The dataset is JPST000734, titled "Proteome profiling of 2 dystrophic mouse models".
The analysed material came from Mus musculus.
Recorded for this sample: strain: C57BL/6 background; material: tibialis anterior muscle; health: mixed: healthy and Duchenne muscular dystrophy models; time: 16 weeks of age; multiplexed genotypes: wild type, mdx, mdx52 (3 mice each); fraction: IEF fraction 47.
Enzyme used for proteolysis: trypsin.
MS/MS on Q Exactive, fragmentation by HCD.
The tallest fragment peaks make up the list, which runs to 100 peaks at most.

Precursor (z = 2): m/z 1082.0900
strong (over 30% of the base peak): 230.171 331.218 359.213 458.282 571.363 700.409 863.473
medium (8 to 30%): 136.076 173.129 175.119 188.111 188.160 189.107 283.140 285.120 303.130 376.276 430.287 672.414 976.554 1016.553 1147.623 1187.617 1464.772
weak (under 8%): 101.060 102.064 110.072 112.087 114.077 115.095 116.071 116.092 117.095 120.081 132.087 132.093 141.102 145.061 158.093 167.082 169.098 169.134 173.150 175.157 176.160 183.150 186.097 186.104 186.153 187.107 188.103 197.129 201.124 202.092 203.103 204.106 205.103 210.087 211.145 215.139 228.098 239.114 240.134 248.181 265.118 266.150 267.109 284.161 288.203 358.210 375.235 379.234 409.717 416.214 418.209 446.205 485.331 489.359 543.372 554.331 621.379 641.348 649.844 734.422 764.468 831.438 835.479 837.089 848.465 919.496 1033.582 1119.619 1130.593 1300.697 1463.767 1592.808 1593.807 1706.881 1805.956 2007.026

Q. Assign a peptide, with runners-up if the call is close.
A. [TMT6plex]-EVLEYLGNPANYPVSIR
Confidence: 99%
Not ruled out: none

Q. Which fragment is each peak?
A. b(1) at 359.213; intact tag at 230.171; b(2) at 458.282; b(4) at 700.409; b(3) at 571.363; a(1) at 331.218; b(5) at 863.473; a(2) at 430.287; y(1) at 175.119; y(9) at 1016.553; y(11) at 1187.617; Imm-Y at 136.076; b(8) at 1147.623; b(6) at 976.554; internal NPA at 283.140; y(13) 13C at 1464.772; a(4) at 672.414; internal SI-CO at 173.129; b(7) at 1033.582; y(12) at 1300.697; y(3)-NH3 at 358.210; internal SI at 201.124; a(5) at 835.479; internal VS at 187.107; y(1)-NH3 at 158.093; internal PVS-H2O at 266.150; y(13) at 1463.767; internal PVS at 284.161; internal PV-CO at 169.134; y(6) at 734.422; a(3) at 543.372; internal PA at 169.098; y(5)-NH3 at 554.331; y(3) at 375.235; internal PV at 197.129; y(2) at 288.203; y(7) at 848.465; y(10) at 1130.593; Imm-R-NH3 at 112.087; y(7)-NH3 at 831.438; a(8) at 1119.619; y(8) at 919.496; b(12) at 1592.808; internal PANY at 446.205; internal PA-CO at 141.102

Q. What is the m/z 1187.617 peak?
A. Ion: y(11). m/z: 1187.617. Corresponds to the last 11 residues (GNPANYPVSIR), charge 1+.